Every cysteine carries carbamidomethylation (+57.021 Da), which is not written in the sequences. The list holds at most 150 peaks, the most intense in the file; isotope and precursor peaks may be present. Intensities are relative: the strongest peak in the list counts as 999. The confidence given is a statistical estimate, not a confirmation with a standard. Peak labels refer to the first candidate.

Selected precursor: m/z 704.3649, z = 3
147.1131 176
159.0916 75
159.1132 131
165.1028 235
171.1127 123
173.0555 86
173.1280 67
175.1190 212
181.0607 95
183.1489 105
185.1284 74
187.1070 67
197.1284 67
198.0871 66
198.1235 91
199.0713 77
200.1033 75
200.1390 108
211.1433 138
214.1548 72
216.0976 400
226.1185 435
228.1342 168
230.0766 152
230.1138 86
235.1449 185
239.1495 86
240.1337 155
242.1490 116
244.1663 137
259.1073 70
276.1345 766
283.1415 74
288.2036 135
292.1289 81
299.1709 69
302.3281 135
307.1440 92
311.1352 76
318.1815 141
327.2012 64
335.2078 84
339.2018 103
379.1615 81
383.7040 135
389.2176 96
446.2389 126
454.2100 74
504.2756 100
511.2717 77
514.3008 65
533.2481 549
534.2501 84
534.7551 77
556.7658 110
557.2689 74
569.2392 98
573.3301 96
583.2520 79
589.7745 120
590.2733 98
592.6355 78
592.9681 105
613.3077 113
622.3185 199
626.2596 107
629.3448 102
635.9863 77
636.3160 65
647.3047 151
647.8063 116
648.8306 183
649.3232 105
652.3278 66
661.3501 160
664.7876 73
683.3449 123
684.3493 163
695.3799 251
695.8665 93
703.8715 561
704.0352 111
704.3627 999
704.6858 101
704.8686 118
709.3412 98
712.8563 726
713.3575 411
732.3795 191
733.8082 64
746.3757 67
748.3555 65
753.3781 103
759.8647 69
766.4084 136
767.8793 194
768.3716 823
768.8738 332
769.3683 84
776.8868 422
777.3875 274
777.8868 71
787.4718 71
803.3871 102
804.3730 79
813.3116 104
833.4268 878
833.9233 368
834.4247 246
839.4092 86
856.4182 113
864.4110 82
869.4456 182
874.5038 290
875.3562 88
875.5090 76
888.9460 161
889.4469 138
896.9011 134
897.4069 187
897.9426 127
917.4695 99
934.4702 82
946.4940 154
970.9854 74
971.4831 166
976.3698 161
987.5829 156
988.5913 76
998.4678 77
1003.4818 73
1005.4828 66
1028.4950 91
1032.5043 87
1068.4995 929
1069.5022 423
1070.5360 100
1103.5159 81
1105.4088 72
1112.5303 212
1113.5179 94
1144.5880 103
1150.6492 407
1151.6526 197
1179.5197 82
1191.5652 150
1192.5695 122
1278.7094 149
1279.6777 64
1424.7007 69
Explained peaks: 171.11 is b2 | 175.12 is y1 | 200.10 is internal GAA | 299.17 is internal IQG | 318.18 is b3 | 327.20 is internal KPT | 389.22 is internal IFQ | 446.24 is b4 | 533.25 is y4 | 534.25 is y4 iso1 | 556.77 is y9++ | 557.27 is y9++ iso1 | 613.31 is y10++ | 648.83 is y11++ | 661.35 is y5 | 684.35 is y12++ | 704.36 is prec+++ | 712.86 is y13++ | 713.36 is y13++ iso1 | 732.38 is y6 | 767.88 is y14-H2O++ | 768.37 is y14-NH3++ | 768.87 is y14-NH3++ iso1 | 776.89 is y14++ | 777.39 is y14++ iso1 | 777.89 is y14++ iso2 | 833.43 is y15++ | 833.92 is y15++ iso1 | 834.42 is y15++ iso2 | 869.45 is y7 | 888.95 is y16-NH3++ | 889.45 is y16-NH3++ iso1 | 970.99 is y17++ | 971.48 is y17++ iso1 | 1112.53 is y9 | 1424.70 is y13
Proposed peptides:
  GIFQIQGAAINEHAKPTCR (very high)
PTMs: only the fixed ones
Chemical formula: C91H147N29O27S
Calculated monoisotopic mass: 2110.0742 Da
Precursor error: -0.6 ppm
Bond coverage: 14 of 18
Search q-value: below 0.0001
Measured neutral mass: 2110.073 Da

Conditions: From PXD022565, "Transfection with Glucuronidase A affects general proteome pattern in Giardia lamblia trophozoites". This one is from Giardia duodenalis assemblage B. Sample details: strain: WBC6; material: trophozoites; genotype: wild type (untransfected); medium: modified TYI-S-33. Digestion enzyme: trypsin. The instrument in this experiment was Q Exactive HF; ions were fragmented by HCD.